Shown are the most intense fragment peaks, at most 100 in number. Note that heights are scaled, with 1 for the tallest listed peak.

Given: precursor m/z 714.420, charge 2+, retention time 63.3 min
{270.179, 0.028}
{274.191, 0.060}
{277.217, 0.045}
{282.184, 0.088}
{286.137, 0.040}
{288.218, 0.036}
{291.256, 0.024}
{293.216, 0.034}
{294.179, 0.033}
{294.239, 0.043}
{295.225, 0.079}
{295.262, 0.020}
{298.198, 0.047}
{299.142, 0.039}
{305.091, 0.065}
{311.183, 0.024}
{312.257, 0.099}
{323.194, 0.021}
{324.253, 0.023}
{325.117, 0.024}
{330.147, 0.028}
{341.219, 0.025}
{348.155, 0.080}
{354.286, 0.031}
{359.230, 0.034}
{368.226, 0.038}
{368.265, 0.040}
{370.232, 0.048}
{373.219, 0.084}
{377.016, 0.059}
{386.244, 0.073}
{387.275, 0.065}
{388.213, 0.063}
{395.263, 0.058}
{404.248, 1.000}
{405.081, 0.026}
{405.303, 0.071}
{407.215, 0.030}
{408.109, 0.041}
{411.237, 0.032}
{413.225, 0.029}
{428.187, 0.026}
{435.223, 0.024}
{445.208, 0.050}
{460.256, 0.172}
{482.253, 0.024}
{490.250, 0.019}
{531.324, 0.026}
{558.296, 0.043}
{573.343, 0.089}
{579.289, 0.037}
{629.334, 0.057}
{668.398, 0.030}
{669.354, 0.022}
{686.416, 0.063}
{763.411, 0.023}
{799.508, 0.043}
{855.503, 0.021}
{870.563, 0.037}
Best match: (fo)-TAFPLALILSPTR (85%) / another sequence or form (15%)
Mods: formylation on the N-terminus
Formula: C67H110N16O18
Calculated monoisotopic mass: 1426.8184 Da
Share of listed intensity explained: 24%
Bonds covered: 8 of 12
Species: Hordeum vulgare
Observed mass: 1426.825 Da
Order not shown by the fragments: T1-F3, P11-R13
Identified fragments:
460.256 y4
573.343 y5
282.184 int. PLA
373.219 y3
348.155 b3
686.416 y6
629.334 b6
445.208 b4
558.296 b5
799.508 y7
870.563 y8
668.398 y6-H2O
330.147 b3-H2O
855.503 b8

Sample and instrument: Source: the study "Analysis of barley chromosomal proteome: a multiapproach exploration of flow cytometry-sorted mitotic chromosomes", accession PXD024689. Derived from Hordeum vulgare. Recorded for this sample: strain: Morex. Digest: trypsin. The instrument was maXis.